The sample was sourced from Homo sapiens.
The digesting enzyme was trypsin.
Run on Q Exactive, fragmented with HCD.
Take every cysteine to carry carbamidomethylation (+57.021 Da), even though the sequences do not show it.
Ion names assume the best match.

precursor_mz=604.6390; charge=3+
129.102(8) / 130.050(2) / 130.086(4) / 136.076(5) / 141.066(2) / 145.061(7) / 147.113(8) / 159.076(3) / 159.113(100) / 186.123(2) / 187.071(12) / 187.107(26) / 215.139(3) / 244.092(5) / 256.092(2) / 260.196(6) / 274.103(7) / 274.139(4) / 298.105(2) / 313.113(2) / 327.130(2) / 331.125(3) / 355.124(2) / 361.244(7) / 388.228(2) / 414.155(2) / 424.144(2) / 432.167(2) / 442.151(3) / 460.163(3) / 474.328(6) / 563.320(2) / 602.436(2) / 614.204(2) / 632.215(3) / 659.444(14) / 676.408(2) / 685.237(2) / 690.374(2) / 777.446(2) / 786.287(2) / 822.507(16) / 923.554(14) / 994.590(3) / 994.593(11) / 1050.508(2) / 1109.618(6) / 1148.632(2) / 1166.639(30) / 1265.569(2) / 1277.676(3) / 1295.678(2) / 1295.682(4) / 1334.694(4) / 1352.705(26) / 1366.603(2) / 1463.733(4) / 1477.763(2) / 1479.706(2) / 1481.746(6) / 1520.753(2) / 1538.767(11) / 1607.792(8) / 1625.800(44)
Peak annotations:
147.11 → y1 +K
260.20 → y2 +L
361.24 → y3 +T
474.33 → y4 +L
659.44 → y6 +GK
822.51 → y7 +Y
923.55 → y8 +T
994.59 → y9 +A
1109.62 → y10 +D
1166.64 → y11 +G
1295.68 → y12 +E
1352.71 → y13 +G
1481.75 → y14 +E
1538.77 → y15 +G
1625.80 → y16 +S
187.11 → b2 +SV
274.14 → b3 +S
129.10 → y1-H2O
130.09 → y1-NH3
1148.63 → y11-H2O
1277.68 → y12-H2O
1334.69 → y13-H2O
1463.73 → y14-H2O
1520.75 → y15-H2O
1607.79 → y16-H2O
159.11 → a2
145.06 → int(SG)
159.08 → int(GE-CO)
186.12 → int(GK)
187.07 → int(GE)
215.14 → int(LT)
244.09 → int(GEG)
256.09 → int(SGE-H2O)
274.10 → int(SGE)
331.13 → int(SGEG)
136.08 → immonium Y
Likeliest peptide: SVSGEGEGDATYGKLTLK
Confidence: confident, 99%
Calculated monoisotopic mass: 1810.8949 Da; Matched intensity: 88%; Bond coverage: 15 of 17; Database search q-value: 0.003; Residues whose order the peaks leave open: S1-V2, G13-K14